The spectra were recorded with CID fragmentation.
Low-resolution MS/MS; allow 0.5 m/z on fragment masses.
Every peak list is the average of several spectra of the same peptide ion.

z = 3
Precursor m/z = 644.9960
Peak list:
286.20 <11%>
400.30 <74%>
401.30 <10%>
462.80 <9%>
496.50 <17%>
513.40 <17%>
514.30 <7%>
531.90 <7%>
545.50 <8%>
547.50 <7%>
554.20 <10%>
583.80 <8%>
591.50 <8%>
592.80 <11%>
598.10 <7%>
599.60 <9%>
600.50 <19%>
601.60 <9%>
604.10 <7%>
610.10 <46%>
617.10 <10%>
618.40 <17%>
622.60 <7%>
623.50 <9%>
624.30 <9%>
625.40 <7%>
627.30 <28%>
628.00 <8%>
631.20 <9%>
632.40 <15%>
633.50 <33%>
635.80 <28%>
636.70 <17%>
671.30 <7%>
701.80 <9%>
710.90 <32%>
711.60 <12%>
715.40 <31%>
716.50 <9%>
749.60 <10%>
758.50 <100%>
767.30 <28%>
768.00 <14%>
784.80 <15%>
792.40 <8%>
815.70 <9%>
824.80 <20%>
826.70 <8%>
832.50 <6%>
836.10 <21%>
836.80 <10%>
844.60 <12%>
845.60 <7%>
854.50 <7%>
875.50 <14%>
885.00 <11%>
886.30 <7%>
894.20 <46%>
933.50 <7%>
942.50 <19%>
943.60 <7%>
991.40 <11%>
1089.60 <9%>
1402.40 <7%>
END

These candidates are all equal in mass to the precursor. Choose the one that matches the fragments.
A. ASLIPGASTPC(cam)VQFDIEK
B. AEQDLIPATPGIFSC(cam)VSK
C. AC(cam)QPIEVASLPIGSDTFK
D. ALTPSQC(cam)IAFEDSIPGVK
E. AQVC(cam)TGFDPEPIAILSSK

Result: D, ALTPSQC(cam)IAFEDSIPGVK.

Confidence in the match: confident, 99%
Fragment assignments:
| m/z | ion |
|---|---|
| 400.30 | y4 |
| 513.40 | y5 |
| 600.50 | y6 |
| 715.40 | y7 |
| 991.40 | y9 |
| 496.50 | y9++ |
| 531.90 | y10++ |
| 824.80 | y15++ |
| 286.20 | b3 |
| 758.50 | b7 |
| 942.50 | b9 |
| 1089.60 | b10 |
| 545.50 | b10++ |
| 610.10 | b11++ |
| 710.90 | b13++ |
| 894.20 | b17++ |
| 854.50 | b8-NH3 |
| 462.80 | b9-H2O++ |
| 885.00 | b17-H2O++ |
| 815.70 | y15-H2O++ or b15++ |
| 844.60 | y8 or b16++ |
| 401.30 | y4 M+1 |
| 514.30 | y5 M+1 |
| 601.60 | y6 M+1 |
| 716.50 | y7 M+1 |
| 943.60 | b9 M+1 |